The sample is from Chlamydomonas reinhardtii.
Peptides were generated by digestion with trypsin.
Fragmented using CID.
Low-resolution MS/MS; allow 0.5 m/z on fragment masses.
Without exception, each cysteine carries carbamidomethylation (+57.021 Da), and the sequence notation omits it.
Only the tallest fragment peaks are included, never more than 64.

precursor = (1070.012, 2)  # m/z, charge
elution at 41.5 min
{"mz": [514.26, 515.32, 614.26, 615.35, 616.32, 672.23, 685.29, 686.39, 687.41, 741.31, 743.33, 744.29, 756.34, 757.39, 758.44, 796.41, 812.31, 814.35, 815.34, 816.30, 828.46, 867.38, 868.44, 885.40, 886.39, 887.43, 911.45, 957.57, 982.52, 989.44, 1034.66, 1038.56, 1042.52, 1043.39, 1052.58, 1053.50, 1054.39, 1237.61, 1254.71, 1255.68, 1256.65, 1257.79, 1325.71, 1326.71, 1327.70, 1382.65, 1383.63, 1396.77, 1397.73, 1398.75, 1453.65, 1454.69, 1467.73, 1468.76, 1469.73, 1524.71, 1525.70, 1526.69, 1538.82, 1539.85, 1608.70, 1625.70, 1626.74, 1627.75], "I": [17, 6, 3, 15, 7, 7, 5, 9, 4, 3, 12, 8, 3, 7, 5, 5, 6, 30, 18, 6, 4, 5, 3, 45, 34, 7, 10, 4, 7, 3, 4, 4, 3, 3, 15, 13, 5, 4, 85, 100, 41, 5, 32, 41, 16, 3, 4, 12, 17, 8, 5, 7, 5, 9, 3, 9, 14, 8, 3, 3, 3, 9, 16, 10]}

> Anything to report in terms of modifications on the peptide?
No reportable modification.

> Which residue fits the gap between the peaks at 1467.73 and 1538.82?
With a residue mass of 71.04, alanine (A) matches the gap of 71.09.

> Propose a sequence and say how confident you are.
AAEEAEAAAAPAEEAAATPLER (firm)

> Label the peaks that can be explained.
- y4, 514.26
- y4 iso1, 515.32
- y5, 615.35
- y5 iso1, 616.32
- b7, 672.23
- y6, 686.39
- y6 iso1, 687.41
- b8, 743.33
- b8 iso1, 744.29
- y7, 757.39
- b9-18, 796.41
- b9, 814.35
- b9 iso1, 815.34
- y8, 828.46
- b10-18, 867.38
- b10-18 iso1, 868.44
- b10, 885.40
- y9, 957.57
- b11, 982.52
- y21^2, 1034.66
- b12, 1053.50
- b12 iso1, 1054.39
- y12-17, 1237.61
- y12, 1254.71
- y13, 1325.71
- b15, 1382.65
- y14, 1396.77
- b16, 1453.65
- y15, 1467.73
- b17, 1524.71
- y16, 1538.82
- y16 iso1, 1539.85
- b18-17, 1608.70
- b18, 1625.70

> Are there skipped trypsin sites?
No missed cleavages.